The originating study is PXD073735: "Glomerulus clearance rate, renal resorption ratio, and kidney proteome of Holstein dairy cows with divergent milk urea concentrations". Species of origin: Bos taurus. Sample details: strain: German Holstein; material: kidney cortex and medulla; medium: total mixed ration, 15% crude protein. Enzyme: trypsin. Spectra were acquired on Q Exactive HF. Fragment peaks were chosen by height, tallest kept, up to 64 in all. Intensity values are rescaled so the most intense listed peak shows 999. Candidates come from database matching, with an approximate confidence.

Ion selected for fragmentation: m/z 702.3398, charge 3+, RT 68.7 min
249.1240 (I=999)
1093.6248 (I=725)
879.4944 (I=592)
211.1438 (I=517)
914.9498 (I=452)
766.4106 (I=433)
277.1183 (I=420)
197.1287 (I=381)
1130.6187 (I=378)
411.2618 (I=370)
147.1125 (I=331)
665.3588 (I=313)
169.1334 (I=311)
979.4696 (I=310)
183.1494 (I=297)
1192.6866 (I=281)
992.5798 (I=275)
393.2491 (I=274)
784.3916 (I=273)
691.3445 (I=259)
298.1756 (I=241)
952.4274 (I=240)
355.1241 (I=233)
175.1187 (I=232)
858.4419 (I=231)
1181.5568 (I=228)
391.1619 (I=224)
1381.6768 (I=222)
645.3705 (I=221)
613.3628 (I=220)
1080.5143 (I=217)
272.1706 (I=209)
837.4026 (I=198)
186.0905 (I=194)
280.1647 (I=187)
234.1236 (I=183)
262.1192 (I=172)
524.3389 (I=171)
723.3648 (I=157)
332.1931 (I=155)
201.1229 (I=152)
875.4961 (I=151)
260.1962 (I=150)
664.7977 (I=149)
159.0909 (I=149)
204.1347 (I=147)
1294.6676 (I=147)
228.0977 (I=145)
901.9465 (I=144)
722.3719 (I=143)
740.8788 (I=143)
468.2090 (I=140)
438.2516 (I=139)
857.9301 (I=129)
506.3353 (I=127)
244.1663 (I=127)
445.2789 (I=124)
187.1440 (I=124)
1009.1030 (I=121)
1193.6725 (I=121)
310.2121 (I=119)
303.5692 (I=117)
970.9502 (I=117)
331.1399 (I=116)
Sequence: FENFSVSLTKDDFEDALK
Confidence in the match: 0.99
PTMs: none | Formula: C95H141N21O33 | Calculated monoisotopic mass: 2104.0001 Da | Error: -1.2 ppm | Explained intensity: 34% | Bonds covered: 14 of 17 | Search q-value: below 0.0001 | Protein match: UDP-glucuronosyltransferase (LOC100138004, E1BBB3) | Taxon: Bos taurus | Order not shown by the fragments: F13-A16
Assignments: 147.1125 -> y1, 260.1962 -> y2, 722.3719 -> y6, 837.4026 -> y7, 952.4274 -> y8, 1080.5143 -> y9, 1181.5568 -> y10, 1294.6676 -> y11, 1381.6768 -> y12, 691.3445 -> y12(2+), 740.8788 -> y13(2+), 784.3916 -> y14(2+), 857.9301 -> y15(2+), 914.9498 -> y16(2+), 979.4696 -> y17(2+), 277.1183 -> b2, 391.1619 -> b3, 468.2090 -> y8-NH3(2+), 970.9502 -> b17-H2O(2+), 249.1240 -> a2